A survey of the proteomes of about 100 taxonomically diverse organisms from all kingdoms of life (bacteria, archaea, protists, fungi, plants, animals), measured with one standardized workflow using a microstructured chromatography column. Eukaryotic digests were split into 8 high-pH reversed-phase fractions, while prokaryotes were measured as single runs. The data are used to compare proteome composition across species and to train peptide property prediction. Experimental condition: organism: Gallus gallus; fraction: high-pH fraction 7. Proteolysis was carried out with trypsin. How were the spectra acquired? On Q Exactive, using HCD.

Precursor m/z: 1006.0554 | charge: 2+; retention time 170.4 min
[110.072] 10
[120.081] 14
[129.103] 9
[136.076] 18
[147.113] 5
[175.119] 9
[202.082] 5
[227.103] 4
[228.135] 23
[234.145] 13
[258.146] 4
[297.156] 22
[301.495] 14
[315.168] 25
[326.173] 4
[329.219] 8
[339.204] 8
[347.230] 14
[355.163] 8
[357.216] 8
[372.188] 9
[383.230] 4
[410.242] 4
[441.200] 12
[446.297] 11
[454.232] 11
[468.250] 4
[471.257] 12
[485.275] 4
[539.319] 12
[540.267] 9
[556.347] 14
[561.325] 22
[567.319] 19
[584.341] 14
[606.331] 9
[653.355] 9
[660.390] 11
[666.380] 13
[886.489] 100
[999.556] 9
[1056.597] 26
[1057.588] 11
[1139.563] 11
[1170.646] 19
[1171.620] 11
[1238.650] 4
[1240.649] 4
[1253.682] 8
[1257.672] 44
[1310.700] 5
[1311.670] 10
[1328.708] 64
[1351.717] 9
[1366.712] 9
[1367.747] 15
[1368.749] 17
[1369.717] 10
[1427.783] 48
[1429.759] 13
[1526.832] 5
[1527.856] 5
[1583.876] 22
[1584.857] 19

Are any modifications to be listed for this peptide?
No, none.

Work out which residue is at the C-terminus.
That is lysine (K).

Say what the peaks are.
129.10 y1-H2O
147.11 y1
202.08 internal NS
227.10 internal PE
228.14 b2
234.15 y2
258.15 internal SLG
297.16 b3-H2O
315.17 b3
326.17 internal PEV
329.22 y3-H2O
347.23 y3
357.22 internal SLGV
372.19 internal NSLG
410.24 b4-H2O
441.20 internal PEVD
446.30 y4
468.25 b5-NH3
485.28 b5
540.27 internal PEVDV
556.35 a6
561.33 y5
567.32 b6-NH3
584.34 b6
653.36 internal PEVDVL
660.39 y6
666.38 b7-NH3
886.49 y8
1056.60 y10
1170.65 y11
1240.65 y12-NH3
1257.67 y12
1310.70 y13-H2O
1311.67 y13-NH3
1328.71 y13
1351.72 b14
1427.78 y14
1526.83 y15
1583.88 y16

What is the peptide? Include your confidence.
LNSLGVVASNGLPEVDVLSK
Confidence: 99%